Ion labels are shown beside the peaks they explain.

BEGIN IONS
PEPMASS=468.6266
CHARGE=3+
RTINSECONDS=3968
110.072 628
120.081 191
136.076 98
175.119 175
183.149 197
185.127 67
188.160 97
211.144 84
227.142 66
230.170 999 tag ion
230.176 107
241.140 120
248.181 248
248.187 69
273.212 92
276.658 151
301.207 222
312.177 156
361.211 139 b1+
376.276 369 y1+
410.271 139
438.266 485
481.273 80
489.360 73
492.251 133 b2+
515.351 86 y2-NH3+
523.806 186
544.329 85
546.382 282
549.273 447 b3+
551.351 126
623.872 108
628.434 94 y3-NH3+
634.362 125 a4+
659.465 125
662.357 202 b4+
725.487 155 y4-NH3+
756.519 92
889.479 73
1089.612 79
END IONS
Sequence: (+229.16)-MMGIPIRK(+229.16)
How sure: 98%
Modifications: a TMT 6/10/11-plex tag on the N-terminus and a TMT 6/10/11-plex tag on K8 | Monoisotopic mass: 1402.8558 Da | Precursor error: +1.5 ppm | Matched intensity: 37% | Bond coverage: 5 of 7 | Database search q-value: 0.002 | Protein: Threonine synthase-like 1 (THNSL1, Q8IYQ7) | Residues: 522-529 | Taxon: Homo sapiens | Residues the ladder does not order: P5-R7

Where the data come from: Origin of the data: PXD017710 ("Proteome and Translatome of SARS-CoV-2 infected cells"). The sample was prepared from Homo sapiens. Conditions of this sample: run type: fraction series; material: cells; fraction: 8. The proteins had been digested by trypsin. Fragmentation: HCD; instrument: Q Exactive HF.